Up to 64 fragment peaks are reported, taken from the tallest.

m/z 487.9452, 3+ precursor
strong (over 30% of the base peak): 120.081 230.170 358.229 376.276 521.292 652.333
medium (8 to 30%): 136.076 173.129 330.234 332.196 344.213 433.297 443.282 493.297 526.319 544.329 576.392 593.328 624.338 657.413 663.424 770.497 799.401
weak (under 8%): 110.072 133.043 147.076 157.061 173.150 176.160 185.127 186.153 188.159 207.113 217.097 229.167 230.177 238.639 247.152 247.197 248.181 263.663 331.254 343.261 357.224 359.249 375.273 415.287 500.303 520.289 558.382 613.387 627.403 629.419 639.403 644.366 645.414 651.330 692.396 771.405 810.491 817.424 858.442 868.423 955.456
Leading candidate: [TMT6plex]-QYMFSSLK[TMT6plex]
Posterior probability: 0.99
Competing matches: none
Mods: a TMT 6/10/11-plex tag on the N-terminus and a TMT 6/10/11-plex tag on K8
Molecular formula: C62[13C]8H110N12[15N]2O17S
Error: +2.4 ppm
Explained intensity: 68%
Bonds covered: 6 of 7
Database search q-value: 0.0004
Source protein: X-ray repair cross-complementing protein 5 (XRCC5, P13010)
Organism: Homo sapiens
Observed mass: 1460.814 Da
Peak assignments: [(376.276, "y1"), (576.392, "y3"), (663.424, "y4"), (810.491, "y5"), (358.229, "b1"), (521.292, "b2"), (652.333, "b3"), (799.401, "b4"), (359.249, "y1-NH3"), (558.382, "y3-H2O"), (645.414, "y4-H2O"), (868.423, "b5-H2O"), (955.456, "b6-H2O"), (330.234, "a1"), (493.297, "a2"), (624.338, "a3"), (771.405, "a4"), (120.081, "immonium F"), (136.076, "immonium Y"), (230.170, "whole tag")]
Looks chimeric with: [TMT6plex]-NVTLLVC[Carbamidomethyl]GK[TMT6plex], 3+, precursor 487.97. Ions: y2 433.297, b2 443.282, b3 544.329, y3 593.328, b4 657.413, y4 692.396, b5 770.497

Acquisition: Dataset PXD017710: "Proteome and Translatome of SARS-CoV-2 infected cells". The material is from Homo sapiens. Sample conditions: run type: fraction series; material: cells; fraction: 7. The sample was digested using trypsin. Which instrument and fragmentation? Q Exactive HF and HCD.